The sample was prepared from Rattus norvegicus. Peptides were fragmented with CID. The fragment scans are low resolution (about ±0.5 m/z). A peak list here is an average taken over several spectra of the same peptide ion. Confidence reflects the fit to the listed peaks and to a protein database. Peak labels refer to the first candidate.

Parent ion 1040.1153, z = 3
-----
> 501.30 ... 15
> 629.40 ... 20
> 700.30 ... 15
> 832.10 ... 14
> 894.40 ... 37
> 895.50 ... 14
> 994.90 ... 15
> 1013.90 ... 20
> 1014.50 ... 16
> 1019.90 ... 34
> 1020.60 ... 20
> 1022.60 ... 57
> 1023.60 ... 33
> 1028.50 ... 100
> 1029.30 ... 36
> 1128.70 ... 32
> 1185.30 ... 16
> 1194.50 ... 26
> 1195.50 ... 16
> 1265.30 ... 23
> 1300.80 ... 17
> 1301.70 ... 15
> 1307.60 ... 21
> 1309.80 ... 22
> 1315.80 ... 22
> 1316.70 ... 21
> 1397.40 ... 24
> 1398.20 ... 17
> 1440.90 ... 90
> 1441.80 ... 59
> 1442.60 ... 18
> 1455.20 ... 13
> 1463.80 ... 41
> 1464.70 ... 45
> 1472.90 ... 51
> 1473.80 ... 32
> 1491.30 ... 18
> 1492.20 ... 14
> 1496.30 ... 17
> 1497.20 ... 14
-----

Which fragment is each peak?
501.30 -> y4, 629.40 -> y6, 700.30 -> y7, 832.10 -> y16^2, 894.40 -> y9, 895.50 -> y9+i, 1022.60 -> b18-H2O^2, 1128.70 -> y21^2, 1185.30 -> y22^2, 1194.50 -> y11, 1195.50 -> y11+i, 1265.30 -> y23^2 or b23-H2O^2, 1307.60 -> y12, 1309.80 -> b24^2, 1315.80 -> y24^2, 1397.40 -> y25^2, 1440.90 -> y26^2, 1463.80 -> b27-H2O^2, 1472.90 -> b27^2, 1491.30 -> y27^2

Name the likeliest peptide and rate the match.
HTSYTC[+57.0215]IC[+57.0215]C[+57.0215]SGENAAVLHYGHAGAPNDR (confidence 99%)

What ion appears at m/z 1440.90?
m/z 1440.90 is due to y26^2, that is, the last 26 residues (SYTCICCSGENAAVLHYGHAGAPNDR), charge 2+.

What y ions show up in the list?
y4, y6, y7, y9, y11, y12, y16, y21, y22, y24, y25, y26 and y27.